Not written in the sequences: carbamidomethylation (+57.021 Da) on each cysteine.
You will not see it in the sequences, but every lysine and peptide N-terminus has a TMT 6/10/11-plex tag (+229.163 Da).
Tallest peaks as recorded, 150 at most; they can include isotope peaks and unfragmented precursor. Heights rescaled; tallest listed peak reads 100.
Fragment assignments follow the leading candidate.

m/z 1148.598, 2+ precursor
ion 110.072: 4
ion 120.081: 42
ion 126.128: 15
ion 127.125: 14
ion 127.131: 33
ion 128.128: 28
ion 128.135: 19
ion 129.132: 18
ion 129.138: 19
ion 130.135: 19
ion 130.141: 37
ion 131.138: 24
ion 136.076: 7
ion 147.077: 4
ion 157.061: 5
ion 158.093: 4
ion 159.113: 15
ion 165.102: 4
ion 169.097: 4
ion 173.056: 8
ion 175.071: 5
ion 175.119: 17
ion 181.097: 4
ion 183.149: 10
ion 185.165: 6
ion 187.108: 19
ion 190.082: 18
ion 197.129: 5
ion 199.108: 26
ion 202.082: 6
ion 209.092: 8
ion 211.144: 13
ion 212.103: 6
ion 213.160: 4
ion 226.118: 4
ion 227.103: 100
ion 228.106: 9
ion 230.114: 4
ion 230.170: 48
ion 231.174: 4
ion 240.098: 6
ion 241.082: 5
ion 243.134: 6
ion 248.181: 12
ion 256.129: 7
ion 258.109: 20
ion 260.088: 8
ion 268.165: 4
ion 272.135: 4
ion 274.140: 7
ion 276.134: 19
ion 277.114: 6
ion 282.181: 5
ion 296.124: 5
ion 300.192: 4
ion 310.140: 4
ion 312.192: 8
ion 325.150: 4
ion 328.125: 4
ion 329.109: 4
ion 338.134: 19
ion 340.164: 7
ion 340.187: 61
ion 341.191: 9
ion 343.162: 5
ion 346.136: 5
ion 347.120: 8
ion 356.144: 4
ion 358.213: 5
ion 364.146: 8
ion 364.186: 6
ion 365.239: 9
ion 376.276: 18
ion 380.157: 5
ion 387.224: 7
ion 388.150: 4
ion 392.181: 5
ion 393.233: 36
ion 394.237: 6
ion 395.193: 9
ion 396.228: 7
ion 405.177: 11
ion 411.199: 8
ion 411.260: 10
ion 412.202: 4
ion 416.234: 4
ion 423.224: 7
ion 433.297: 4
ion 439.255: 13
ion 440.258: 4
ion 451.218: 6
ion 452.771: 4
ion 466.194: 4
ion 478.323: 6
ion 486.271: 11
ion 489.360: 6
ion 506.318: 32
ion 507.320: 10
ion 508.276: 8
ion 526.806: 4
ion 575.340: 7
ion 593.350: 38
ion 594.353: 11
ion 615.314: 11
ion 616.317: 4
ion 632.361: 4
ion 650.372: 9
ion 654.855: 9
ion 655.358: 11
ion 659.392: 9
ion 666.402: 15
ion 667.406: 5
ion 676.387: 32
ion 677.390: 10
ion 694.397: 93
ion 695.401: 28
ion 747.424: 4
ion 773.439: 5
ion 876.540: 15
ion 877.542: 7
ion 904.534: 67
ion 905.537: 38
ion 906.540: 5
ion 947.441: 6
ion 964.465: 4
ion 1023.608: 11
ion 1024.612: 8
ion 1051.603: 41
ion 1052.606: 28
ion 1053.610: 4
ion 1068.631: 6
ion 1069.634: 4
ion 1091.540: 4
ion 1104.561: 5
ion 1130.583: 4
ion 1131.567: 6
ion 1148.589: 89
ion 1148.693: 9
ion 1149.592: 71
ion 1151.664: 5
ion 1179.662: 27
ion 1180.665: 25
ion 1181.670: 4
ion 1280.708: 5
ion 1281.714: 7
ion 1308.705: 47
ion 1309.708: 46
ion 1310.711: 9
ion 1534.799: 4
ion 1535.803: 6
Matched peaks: 190.082: y2+; 277.114: y3+; 364.146: y4+; 393.233: b1+; 506.318: b2+; 593.350: b3+; 694.397: b4+; 904.534: b6+; 1051.603: b7+; 1179.662: b8+; 1308.705: b9+; 1534.799: b11+; 173.056: y2-NH3+; 260.088: y3-NH3+; 346.136: y4-H2O+; 347.120: y4-NH3+; 575.340: b3-H2O+; 676.387: b4-H2O+; 773.439: b5-H2O+; 365.239: a1+; 478.323: a2+; 666.402: a4+; 876.540: a6+; 1023.608: a7+; 1151.664: a8+; 1280.708: a9+; 147.077: int. SS-CO; 157.061: int. SS-H2O; 159.113: int. VS-CO; 169.097: int. VS-H2O; 175.071: int. SS; 181.097: int. TP-H2O; 183.149: int. PL-CO; 185.165: int. LV-CO; 187.108: int. VS; 199.108: int. TP; 202.082: int. SN; 209.092: int. EP-H2O; 211.144: int. PL; 213.160: int. LV; 227.103: int. EP; 230.114: int. QE-CO; 240.098: int. QE-H2O; 243.134: int. EL; 256.129: int. SVS-H2O; 258.109: int. QE; 274.140: int. SVS; 276.134: int. FQ; 282.181: int. LVS-H2O; 300.192: int. LVS; 312.192: int. TPL; 338.134: int. EPE-H2O; 340.187: int. PEL; 356.144: int. EPE; 358.213: int. PLF; 405.177: int. FQE; 439.255: int. PELV; 486.271: int. PLFQ; 615.314: int. PLFQE; 120.081: immonium F; 136.076: immonium Y; 230.170: cleaved tag; 126.128: tag reporter; 127.125: tag reporter; 127.131: tag reporter; 128.128: tag reporter; 128.135: tag reporter; 129.132: tag reporter; 129.138: tag reporter; 130.135: tag reporter; 130.141: tag reporter; 131.138: tag reporter; 228.106: int. EP 13C; 231.174: cleaved tag 13C; 341.191: int. PEL 13C; 394.237: b1+ 13C; 440.258: int. PELV 13C; 507.320: b2+ 13C; 594.353: b3+ 13C; 616.317: int. PLFQE 13C; 667.406: a4+ 13C; 677.390: b4-H2O+ 13C; 695.401: b4+ 13C; 877.542: a6+ 13C; 905.537: b6+ 13C; 906.540: b6+ 13C2; 1024.612: a7+ 13C; 1052.606: b7+ 13C; 1053.610: b7+ 13C2; 1180.665: b8+ 13C; 1181.670: b8+ 13C2; 1281.714: a9+ 13C; 1309.708: b9+ 13C; 1310.711: b9+ 13C2; 1535.803: b11+ 13C
Interpretation: YLSTPLFQEPELVSVSSNG - almost certain
Modifications: only the fixed ones
Matched intensity: 77%
Bonds covered: 12 of 18
Taxon: Synechococcus elongatus
Measured neutral mass: 2295.181 Da
Residues the ladder does not order: P5-L6, P10-E11, L12-V15, N18-G19

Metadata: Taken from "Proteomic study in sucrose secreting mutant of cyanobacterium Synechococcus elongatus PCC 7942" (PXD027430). In terms of species, the sample is from Synechococcus elongatus PCC 7942 = FACHB-805. Proteins were cut into peptides with trypsin. Measured on Q Exactive HF.